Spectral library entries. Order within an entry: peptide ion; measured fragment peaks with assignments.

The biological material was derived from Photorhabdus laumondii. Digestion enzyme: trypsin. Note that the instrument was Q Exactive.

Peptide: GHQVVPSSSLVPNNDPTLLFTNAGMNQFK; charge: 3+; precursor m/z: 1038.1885
294.181		0.137 y2
312.191		0.053 internal PTL
323.146		0.192 b3
326.146		0.095 internal PNN
422.213		0.422 b4
424.146		0.071
431.218		0.056 b9-H2O++
441.173		0.701 internal PNND
454.230		0.052
472.240		0.102 internal PSSSL
487.757		0.064 b10-H2O++
493.289		0.087 a5
496.762		0.044 b10++
521.284		0.817 b5
536.284		0.120 y4
543.313		0.046
553.298		0.054
571.310		0.209 internal PSSSLV
621.261		0.073
622.255		0.043
639.274		0.075 internal PNNDPT
667.325		0.055 y5
670.376		0.045
724.346		0.261 y6
734.344		0.045
735.336		0.056
752.356		0.100
791.408		0.084 y14++
795.382		0.165 y7
848.421		0.059
861.422		0.126 b9-H2O
865.443		0.111
879.432		0.131 b9
893.441		0.042
909.425		0.219 y8
964.523		0.044 a10
974.506		0.119 b10-H2O
992.517		0.289 b10
994.491		0.087
1002.491		0.043 y18-H2O++
1002.987		0.089 y18-NH3++
1010.473		0.409 y9
1011.485		0.632 y18++
1061.530		0.045
1063.590		0.080 a11
1073.572		0.064 b11-H2O
1091.586		1.000 b11
1140.521		0.055 y10-NH3
1157.542		0.620 y10
1253.603		0.040 y11-NH3
1254.609		0.045 y11-NH3 iso1
1270.626		0.424 y11
1291.631		0.121
1292.635		0.169
1383.713		0.097 y12
1385.718		0.092
1484.762		0.058 y13
1531.753		0.113 b15
1564.794		0.069 y14-NH3
1581.813		0.438 y14
1696.838		0.061 y15
2004.969		0.070
2021.997		0.234
2024.940		0.065
Confidence: very high, 99%

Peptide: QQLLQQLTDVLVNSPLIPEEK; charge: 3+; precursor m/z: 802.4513
183.149		0.053 internal PL-CO
185.165		0.087
211.144		0.095 internal PL
213.160		0.057
227.103		0.040 internal PE
240.098		0.054 b2-NH3
242.150		0.053 internal QL
245.077		0.055
257.125		0.059 b2
258.146		0.060 y2-H2O
276.157		0.116 y2
324.229		0.040 internal PLI
331.235		0.074
353.182		0.124 b3-NH3
356.146		0.080 internal PEE
370.209		0.099 b3
412.217		0.049 internal NSPL
413.240		0.040 y7++
426.751		0.090
435.202		0.045
466.273		0.056
468.270		0.064
477.275		0.040
483.293		0.077 b4
502.251		1.000 y4
525.784		0.054
534.789		0.058
584.324		0.076
594.328		0.040 b5-NH3
611.353		0.076 b5
615.338		0.055 y5
664.330		0.046
690.428		0.047
705.432		0.184
722.387		0.069 b6-NH3
739.409		0.131 b6
795.348		0.062
816.468		0.071
825.474		0.230 y7
833.489		0.112
835.478		0.075
852.495		0.066 b7
894.513		0.039
908.431		0.052
912.507		0.114 y8
946.576		0.083
947.577		0.083
987.435		0.071
1009.528		0.049 y9-NH3
1026.548		0.198 y9
1050.563		0.068 b9-H2O
1051.552		0.052 b9-NH3
1068.571		0.167 b9
1125.620		0.122 y10
1149.633		0.045 b10-H2O
1150.620		0.059 b10-NH3
1167.639		0.103 b10
1198.611		0.046
1221.608		0.048
1238.707		0.046 y11
1280.719		0.045 b11
1326.656		0.068
1327.657		0.097
1458.696		0.065
Confidence: very high, 99%

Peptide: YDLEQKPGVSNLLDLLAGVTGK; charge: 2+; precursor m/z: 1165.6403
204.134		0.093 y2
239.150		0.189
240.134		0.211
243.134		0.103 internal LE
257.161		0.187 internal QK
258.109		0.081 internal EQ
279.098		0.109 b2
305.182		0.291 y3
358.161		0.051 internal DLE
369.176		0.044
371.193		0.115 internal LEQ
386.202		0.044 internal EQK
392.182		0.148 b3
404.251		0.052 y4
443.195		0.041
461.271		0.231 y5
486.220		0.055 internal DLEQ
493.225		0.048 a4
503.213		0.045 b4-H2O
521.226		0.229 b4
532.310		0.229 y6
538.251		0.098
542.224		0.047
625.262		0.097
643.272		0.077
645.394		0.113 y7
649.283		0.302 b5
692.373		0.089
696.298		0.142
714.309		0.061
758.478		0.177 y8
760.355		0.042 b6-NH3
777.367		0.138
785.346		0.139
786.900		0.082 b14++
791.441		0.048
796.421		0.073
841.497		0.129 y17++
856.382		0.104
873.507		0.084 y9
897.015		0.069 y18-NH3++
905.528		0.062 y18++
909.506		0.055
986.591		0.057 y10
1022.590		0.068
1026.593		0.142 y20++
1030.520		0.081 b9
1090.591		0.051
1093.627		0.053
1156.633		0.043 prec-H2O++
1157.129		0.117 prec-NH3++
1249.717		0.052
1262.642		0.122
1300.749		0.138 y13
1375.730		0.091
1456.842		0.060 y15
1457.808		0.065
1474.795		0.042
1536.875		0.040 y16-NH3
1553.893		1.000 y16
1572.797		0.079 b14
1681.988		0.067 y17
1798.961		0.043 b16
2027.093		0.051
Confidence: very high, 99%

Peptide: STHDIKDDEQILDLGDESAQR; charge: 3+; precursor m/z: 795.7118
175.119		0.070 y1
199.181		0.031
201.124		0.051 internal DI-CO
229.118		0.044 internal DI
242.150		0.027 internal QI
253.094		0.028 internal HD
258.109		0.026 internal EQ
303.178		0.027 y2
326.146		0.063 b3
342.203		0.039 internal ILD
374.214		0.037 y3
438.215		0.028 y8++
441.173		0.133 b4
456.706		0.038 b8++
461.247		0.134 y4
491.216		0.045
512.224		0.045 b9-H2O++
521.229		0.042 b9++
526.265		0.028 a5
529.742		0.128
533.763		0.033
547.761		0.048
554.257		0.167 b5
567.739		0.071
571.264		0.050
572.279		0.032 y5-H2O
576.252		0.087 b10-H2O++
576.746		0.195 b10-NH3++
585.258		0.427 b10++
586.782		0.043
590.290		0.219 y5
619.289		0.118
627.802		0.171
632.794		0.058 b11-H2O++
633.290		0.114 b11-NH3++
641.800		0.333 b11++
661.817		0.061
675.833		0.036
682.356		0.025 b6
684.342		0.036
690.319		0.030
698.341		0.078 b12++
699.318		0.061
705.316		0.195 y6
729.343		0.042
746.851		0.027 b13-H2O++
747.345		0.061 b13-NH3++
755.856		0.283 b13++
762.338		1.000 y7
797.380		0.031 b7
875.423		0.501 y8
912.408		0.066 b8
957.451		0.037
972.442		0.035 y9-H2O
973.438		0.047
990.450		0.870 y9
1023.438		0.047 b9-H2O
1041.451		0.081 b9
1085.521		0.027 y10-H2O
1103.534		0.601 y10
1169.509		0.221 b10
1216.619		0.123 y11
1282.595		0.103 b11
1510.707		0.028 b13
Confidence: very high, 99%